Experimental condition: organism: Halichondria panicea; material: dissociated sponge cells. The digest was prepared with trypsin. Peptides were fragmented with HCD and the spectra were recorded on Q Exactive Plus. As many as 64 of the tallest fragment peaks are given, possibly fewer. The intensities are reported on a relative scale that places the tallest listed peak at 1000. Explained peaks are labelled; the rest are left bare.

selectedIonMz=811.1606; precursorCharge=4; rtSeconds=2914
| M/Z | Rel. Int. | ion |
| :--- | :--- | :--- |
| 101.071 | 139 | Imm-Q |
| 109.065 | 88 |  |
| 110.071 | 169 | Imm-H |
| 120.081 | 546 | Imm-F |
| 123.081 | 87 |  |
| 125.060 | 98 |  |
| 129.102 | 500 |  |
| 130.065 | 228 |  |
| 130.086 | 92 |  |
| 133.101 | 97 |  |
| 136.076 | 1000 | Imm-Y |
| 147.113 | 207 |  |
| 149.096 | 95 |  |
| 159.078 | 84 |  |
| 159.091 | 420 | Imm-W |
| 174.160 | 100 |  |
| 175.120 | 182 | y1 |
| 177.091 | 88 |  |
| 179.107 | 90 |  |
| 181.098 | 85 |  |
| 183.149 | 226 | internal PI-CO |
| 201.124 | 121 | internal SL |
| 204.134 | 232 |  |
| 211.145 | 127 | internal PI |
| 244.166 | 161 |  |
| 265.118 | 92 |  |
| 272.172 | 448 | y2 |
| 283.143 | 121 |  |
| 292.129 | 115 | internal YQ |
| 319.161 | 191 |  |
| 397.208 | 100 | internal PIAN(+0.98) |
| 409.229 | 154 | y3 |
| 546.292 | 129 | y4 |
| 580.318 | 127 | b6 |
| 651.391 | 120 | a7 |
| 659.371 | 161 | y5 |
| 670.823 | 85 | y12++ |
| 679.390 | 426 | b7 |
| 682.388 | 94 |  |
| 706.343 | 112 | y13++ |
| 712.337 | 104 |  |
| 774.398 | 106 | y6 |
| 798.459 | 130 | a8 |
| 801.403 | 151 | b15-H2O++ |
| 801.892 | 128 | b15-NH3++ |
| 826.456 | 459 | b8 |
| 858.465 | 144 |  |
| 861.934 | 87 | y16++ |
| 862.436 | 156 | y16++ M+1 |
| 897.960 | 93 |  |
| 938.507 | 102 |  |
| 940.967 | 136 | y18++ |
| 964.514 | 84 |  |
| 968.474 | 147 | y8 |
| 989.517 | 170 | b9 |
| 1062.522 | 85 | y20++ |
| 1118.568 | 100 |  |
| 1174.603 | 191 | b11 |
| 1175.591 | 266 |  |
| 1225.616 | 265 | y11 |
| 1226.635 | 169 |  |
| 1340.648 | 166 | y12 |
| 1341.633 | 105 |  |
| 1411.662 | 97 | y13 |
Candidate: RTPPAGVFYQGWSATPIAN(+0.98)GSLGHDIHHPR picked at isotope +1
Reliability: 0.85
Lower-ranked matches: -
Chemical formula: C146H214N44O41
Share of listed intensity explained: 65%
Cleavages seen: 18 of 29
Order taken from the database: R1-G6, S13-A14, T15-I17, G20-L22, G23-H24